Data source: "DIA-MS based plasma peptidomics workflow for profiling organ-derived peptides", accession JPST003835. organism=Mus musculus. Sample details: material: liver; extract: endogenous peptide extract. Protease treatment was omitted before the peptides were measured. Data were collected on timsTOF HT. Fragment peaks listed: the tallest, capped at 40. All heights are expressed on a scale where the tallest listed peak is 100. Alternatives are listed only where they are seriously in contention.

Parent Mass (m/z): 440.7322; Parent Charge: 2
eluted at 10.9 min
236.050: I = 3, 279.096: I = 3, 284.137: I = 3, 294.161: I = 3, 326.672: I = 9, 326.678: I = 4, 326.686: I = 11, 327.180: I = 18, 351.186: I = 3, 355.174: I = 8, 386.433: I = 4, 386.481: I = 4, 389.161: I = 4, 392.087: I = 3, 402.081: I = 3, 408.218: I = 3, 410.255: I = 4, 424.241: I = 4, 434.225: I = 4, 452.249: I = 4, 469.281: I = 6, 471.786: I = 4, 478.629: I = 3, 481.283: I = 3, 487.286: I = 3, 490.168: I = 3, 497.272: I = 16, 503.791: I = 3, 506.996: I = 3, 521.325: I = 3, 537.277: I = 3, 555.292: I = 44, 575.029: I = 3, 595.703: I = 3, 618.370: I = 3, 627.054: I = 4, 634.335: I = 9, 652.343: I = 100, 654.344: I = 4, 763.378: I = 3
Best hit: VEPLSAGAH
Confidence in the match: 99%
Could also be: none
PTMs: none
Chemical formula: C38H61N11O13
Error: +5.5 ppm
Bonds covered: 5 of 8
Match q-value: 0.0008
Organism: Mus musculus
Measured neutral mass: 879.450 Da
Stretches of unproven order: V1-E2, L4-S5, A8-H9
What each peak is: 652.34 -> y7 | 555.29 -> y6 | 497.27 -> int. PLSAGA | 326.67 -> y7^2+ | 634.34 -> y7-H2O | 355.17 -> y4 | 654.34 -> b7 | 763.38 -> y8-H2O | 537.28 -> y6-H2O | 284.14 -> y3